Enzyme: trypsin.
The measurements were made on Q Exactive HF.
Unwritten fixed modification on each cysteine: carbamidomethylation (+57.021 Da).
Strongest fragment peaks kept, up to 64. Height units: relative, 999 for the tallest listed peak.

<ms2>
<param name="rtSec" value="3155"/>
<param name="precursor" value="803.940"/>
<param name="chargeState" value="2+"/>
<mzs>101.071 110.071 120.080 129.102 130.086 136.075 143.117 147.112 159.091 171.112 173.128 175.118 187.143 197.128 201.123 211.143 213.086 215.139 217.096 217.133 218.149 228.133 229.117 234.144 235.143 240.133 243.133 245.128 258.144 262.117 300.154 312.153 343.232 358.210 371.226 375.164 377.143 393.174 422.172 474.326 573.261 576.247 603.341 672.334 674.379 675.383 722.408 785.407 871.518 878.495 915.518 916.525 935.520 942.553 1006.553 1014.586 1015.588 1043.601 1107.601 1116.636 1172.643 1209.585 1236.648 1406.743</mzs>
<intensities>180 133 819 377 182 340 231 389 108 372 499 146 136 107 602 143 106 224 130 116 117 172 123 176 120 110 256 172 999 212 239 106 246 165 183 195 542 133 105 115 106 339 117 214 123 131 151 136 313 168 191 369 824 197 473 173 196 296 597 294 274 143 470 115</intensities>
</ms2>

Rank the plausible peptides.
SLGLETAGGVM[Oxidation]TTLIK
Posterior probability: 0.99

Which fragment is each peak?
147.112 -> y1 | 474.326 -> y4 | 722.408 -> y6 | 878.495 -> y8 | 935.520 -> y9 | 1006.553 -> y10 | 1107.601 -> y11 | 1236.648 -> y12 | 1406.743 -> y14 | 201.123 -> b2 | 258.144 -> b3 | 371.226 -> b4 | 129.102 -> y1-H2O | 130.086 -> y1-NH3 | 871.518 -> y9-CH4SO | 942.553 -> y10-CH4SO | 1043.601 -> y11-CH4SO | 1172.643 -> y12-CH4SO | 240.133 -> b3-H2O | 173.128 -> a2 | 343.232 -> a4 | 300.154 -> int GLE

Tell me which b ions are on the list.
b2, b3 and b4.

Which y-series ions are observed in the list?
y1, y4, y6, y8, y9, y10, y11, y12 and y14.